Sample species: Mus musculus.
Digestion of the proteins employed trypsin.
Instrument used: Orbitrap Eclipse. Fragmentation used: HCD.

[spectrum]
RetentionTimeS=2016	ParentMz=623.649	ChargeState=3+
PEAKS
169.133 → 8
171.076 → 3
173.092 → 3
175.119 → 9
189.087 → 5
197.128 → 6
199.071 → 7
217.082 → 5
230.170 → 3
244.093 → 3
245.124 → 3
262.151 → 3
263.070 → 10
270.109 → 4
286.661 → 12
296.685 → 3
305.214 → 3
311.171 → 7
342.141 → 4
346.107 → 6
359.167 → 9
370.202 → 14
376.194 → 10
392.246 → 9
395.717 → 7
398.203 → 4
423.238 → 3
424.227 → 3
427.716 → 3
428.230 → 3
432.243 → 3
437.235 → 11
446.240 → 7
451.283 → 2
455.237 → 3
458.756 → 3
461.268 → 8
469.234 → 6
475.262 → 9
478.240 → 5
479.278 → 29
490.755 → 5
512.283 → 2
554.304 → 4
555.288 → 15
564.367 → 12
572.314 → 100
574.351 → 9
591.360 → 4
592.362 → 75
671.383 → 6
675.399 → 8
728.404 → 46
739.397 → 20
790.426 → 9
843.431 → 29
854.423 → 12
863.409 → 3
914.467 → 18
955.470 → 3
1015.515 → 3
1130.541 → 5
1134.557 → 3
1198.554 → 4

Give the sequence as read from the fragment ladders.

The precursor ion (m/z 623.649, charge 3+) has a neutral mass of 1867.925 Da.

We read the y series from the C-terminus, starting from water plus a proton (19.018):
y1 175.119: +156.101 = R
y2 262.151: +87.032 = S
y3 376.194: +114.043 = N
y4 475.262: +99.068 = V
y5 572.314: +97.052 = P
y6 671.383: +99.069 = V
y7 728.404: +57.021 = G
y8 843.431: +115.027 = D
y9 914.467: +71.036 = A
y10 1015.515: +101.048 = T
y11 1130.541: +115.026 = D
How far from the last y ion to MH+? 738.39 = residues not identified by this step

We read the b series from the N-terminus, starting from a proton (1.007):
b1 392.246: +391.239 = S with the terminal +304.21
b2 479.278: +87.032 = S
b3 592.362: +113.084 = L/I
b4 739.397: +147.035 = M(+15.99)
b5 854.423: +115.026 = D
b6 955.470: +101.047 = T
b? 1198.554: +243.084 = a mass that would fit D + Q, or E + N, or G + W

Spectrum assigned to [TMTpro]-SSLM[Oxidation]DTADGVPVNSR (calc. 1867.927 Da). The ladders do not distinguish L from I.

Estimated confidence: 0.99
Identified fragments: 175.119 y1 +R | 262.151 y2 +S | 376.194 y3 +N | 475.262 y4 +V | 572.314 y5 +P | 286.661 y5²⁺ | 671.383 y6 +V | 728.404 y7 +G | 843.431 y8 +D | 914.467 y9 +A | 1015.515 y10 +T | 1130.541 y11 +D | 392.246 b1 +[TMTpro]-S | 479.278 b2 +S | 592.362 b3 +L | 739.397 b4 +M[Oxidation] | 854.423 b5 +D | 955.470 b6 +T | 1198.554 b9 +ADG | 245.124 y2-NH3 | 359.167 y3-NH3 | 554.304 y5-H2O | 555.288 y5-NH3 | 461.268 b2-H2O | 574.351 b3-H2O | 675.399 b4-CH4SO | 790.426 b5-CH4SO | 1134.557 b9-CH4SO | 451.283 a2 | 564.367 a3 | 169.133 internal-VP-CO | 173.092 internal-TA | 189.087 internal-DT-CO | 197.128 internal-VP | 199.071 internal-DT-H2O | 217.082 internal-DT | 244.093 internal-ADG | 263.070 internal-M[Oxidation]D | 311.171 internal-PVN | 398.203 internal-PVNS | 305.214 tag ion